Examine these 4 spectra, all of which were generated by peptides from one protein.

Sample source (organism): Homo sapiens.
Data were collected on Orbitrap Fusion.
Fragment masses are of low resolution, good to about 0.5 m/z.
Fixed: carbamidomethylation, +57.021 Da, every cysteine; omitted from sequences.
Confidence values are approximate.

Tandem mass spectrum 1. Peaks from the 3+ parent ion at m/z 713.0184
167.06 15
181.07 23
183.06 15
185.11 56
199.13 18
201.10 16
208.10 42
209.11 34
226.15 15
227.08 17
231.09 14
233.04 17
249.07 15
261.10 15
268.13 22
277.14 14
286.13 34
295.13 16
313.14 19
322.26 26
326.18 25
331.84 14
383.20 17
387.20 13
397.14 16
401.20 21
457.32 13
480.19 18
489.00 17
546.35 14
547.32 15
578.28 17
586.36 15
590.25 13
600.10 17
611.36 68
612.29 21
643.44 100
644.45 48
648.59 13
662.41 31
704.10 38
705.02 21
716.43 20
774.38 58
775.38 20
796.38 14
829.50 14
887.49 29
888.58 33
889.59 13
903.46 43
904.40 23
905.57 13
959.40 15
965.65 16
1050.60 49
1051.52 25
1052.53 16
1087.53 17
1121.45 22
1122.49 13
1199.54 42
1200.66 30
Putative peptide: EK[Label:13C(6)15N(2)]DR[Label:13C(6)15N(4)]DPEAQFEMPYVVR[Label:13C(6)15N(4)]
Certainty: 0.99
Next best: none found
Ion assignments: y1 at 185.11, y5²⁺ at 322.26, b5²⁺ at 331.84, y3 at 383.20, b8²⁺ at 480.19, y4 at 546.35, b4 at 547.32, y9²⁺ at 590.25, y5 at 643.44, y5 13C at 644.45, b5 at 662.41, y6 at 774.38, y6 13C at 775.38, b13²⁺ or y13²⁺ at 796.38, b7 at 888.58, b7 13C at 889.59, y7 at 903.46, y7 13C at 904.40, b8 at 959.40, y8 at 1050.60, y8 13C at 1051.52, b9 at 1087.53

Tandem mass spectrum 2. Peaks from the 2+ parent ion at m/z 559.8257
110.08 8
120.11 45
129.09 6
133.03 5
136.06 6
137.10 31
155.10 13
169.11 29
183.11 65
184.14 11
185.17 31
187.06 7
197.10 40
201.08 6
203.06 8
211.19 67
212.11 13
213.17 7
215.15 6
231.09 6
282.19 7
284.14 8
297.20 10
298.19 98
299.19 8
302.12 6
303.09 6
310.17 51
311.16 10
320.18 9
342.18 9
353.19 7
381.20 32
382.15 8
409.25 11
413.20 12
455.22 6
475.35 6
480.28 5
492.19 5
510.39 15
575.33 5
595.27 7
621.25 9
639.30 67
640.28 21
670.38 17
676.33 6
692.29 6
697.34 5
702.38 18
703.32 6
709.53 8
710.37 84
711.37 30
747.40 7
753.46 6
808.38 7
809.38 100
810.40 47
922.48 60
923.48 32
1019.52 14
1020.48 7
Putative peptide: VPLVAPEDLR[Label:13C(6)15N(4)]
Certainty: 0.99
Next best: none found
Ion assignments: a2 at 169.11, y1 at 185.17, b2 at 197.10, a3 at 282.19, y2 at 298.19, b3 at 310.17, y5²⁺ at 320.18, b4 at 409.25, y3 at 413.20, b5 at 480.28, y9²⁺ at 510.39, y5-H2O at 621.25, y5 at 639.30, y5 13C at 640.28, y6-H2O at 692.29, y6 at 710.37, y6 13C at 711.37, y7 at 809.38, y7 13C at 810.40, y8 at 922.48, y8 13C at 923.48, y9 at 1019.52, y9 13C at 1020.48

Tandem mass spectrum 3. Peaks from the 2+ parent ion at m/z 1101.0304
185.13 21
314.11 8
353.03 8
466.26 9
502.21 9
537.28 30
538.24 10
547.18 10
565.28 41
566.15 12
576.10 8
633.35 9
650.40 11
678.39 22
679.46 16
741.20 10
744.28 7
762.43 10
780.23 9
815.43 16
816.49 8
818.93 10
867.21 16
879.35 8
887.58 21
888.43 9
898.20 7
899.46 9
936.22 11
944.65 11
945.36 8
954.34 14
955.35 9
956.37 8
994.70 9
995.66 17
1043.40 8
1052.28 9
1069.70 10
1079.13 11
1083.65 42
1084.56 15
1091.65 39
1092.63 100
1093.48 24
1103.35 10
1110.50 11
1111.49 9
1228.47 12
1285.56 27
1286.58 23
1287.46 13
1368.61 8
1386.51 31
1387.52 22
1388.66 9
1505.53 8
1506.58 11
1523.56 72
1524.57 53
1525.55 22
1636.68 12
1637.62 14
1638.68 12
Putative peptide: VLTNHIHTGHHSSMFWMR[Label:13C(6)15N(4)]
Certainty: 0.99
Next best: none found
Ion assignments: y1 or a2 at 185.13, b3 at 314.11, y3 at 502.21, a5 at 537.28, b5-H2O at 547.18, b5 at 565.28, b5 13C at 566.15, a6 at 650.40, b6 at 678.39, y5 at 780.23, b7 at 815.43, b7 13C at 816.49, y13²⁺ at 818.93, y6 at 867.21, y14²⁺ at 887.58, b8-NH3 at 899.46, y15²⁺ at 944.65, a9 at 945.36, y7 at 954.34, y7 13C at 955.35, b10 at 1110.50, b10 13C at 1111.49, y9 at 1228.47, y10 at 1285.56, y10 13C at 1286.58, y11-H2O at 1368.61, y11 at 1386.51, y11 13C at 1387.52, y12-H2O at 1505.53, y12-NH3 at 1506.58, y12 at 1523.56, y12 13C at 1524.57, y13 at 1636.68, y13 13C at 1637.62

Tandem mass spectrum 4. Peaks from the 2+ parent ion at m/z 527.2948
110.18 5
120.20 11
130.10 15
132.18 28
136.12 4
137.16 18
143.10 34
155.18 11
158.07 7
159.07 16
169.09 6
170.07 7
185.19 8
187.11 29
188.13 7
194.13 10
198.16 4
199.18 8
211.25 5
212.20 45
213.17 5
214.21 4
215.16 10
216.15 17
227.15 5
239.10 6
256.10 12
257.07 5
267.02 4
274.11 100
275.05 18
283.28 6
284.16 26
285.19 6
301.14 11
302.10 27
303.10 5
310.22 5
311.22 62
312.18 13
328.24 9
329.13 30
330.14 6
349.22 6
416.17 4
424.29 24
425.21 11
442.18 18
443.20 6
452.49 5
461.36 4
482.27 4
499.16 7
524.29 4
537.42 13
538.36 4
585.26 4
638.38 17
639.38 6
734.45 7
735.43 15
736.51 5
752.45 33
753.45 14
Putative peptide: DWNTLIVGK[Label:13C(6)15N(2)]
Certainty: 0.99
Next best: none found
Ion assignments: y1-H2O at 137.16, y1 at 155.18, W immonium at 159.07, y2-H2O at 194.13, y2 at 212.20, a2 at 274.11, b2-H2O at 284.16, b2 at 302.10, y3 at 311.22, b3 at 416.17, y4 at 424.29, b4-H2O at 499.16, y5 at 537.42, y5 13C at 538.36, y6 at 638.38, y6 13C at 639.38, y7-H2O at 734.45, y7-NH3 at 735.43, y7-NH3 13C at 736.51, y7 at 752.45, y7 13C at 753.45

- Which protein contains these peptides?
  Protein arginine N-methyltransferase 5 (PRMT5, O14744).

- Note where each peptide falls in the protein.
  DWNTLIVGK (77-85), VLTNHIHTGHHSSMFWMR (137-154), VPLVAPEDLR (155-164), EKDRDPEAQFEMPYVVR (489-505).

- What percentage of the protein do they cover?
  8% of the protein: 54 of 637 residues.